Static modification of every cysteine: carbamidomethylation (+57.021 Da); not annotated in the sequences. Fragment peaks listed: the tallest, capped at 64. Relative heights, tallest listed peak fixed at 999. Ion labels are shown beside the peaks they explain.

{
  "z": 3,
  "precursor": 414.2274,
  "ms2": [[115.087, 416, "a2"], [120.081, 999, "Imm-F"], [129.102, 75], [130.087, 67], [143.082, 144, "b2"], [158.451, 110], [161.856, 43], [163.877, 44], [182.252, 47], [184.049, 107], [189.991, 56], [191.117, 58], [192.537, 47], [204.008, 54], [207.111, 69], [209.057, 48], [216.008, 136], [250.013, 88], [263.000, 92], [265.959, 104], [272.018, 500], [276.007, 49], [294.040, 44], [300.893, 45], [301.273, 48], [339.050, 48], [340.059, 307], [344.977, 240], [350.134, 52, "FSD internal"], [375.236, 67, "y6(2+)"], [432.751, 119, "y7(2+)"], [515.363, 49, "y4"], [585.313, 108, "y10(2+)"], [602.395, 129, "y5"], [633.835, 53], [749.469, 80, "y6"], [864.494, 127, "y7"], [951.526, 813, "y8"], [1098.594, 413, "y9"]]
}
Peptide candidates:
#1 AAFSDFSKLVR - 99%
PTMs: none
Calculated mass: 1239.6612 Da
Matched intensity: 58%
Backbone bonds with an ion: 7 of 10
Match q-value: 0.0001
From protein: Outer membrane protein assembly factor BamD (bamD, P0AC04)
Taxon: Escherichia coli
Residues whose order the peaks leave open: K8-R11

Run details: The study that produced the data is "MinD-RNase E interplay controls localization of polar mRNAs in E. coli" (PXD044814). Biological source: Escherichia coli. Recorded for this sample: strain: chi1488 (minicell-producing); material: minicells (cell poles); extract: anti-GFP pull-down of MS2-GFP-bound RNA, on-bead tryptic digest. Proteins were proteolysed with trypsin. The instrument was Q Exactive Plus. Note that fragments of known charge are reported as if singly charged.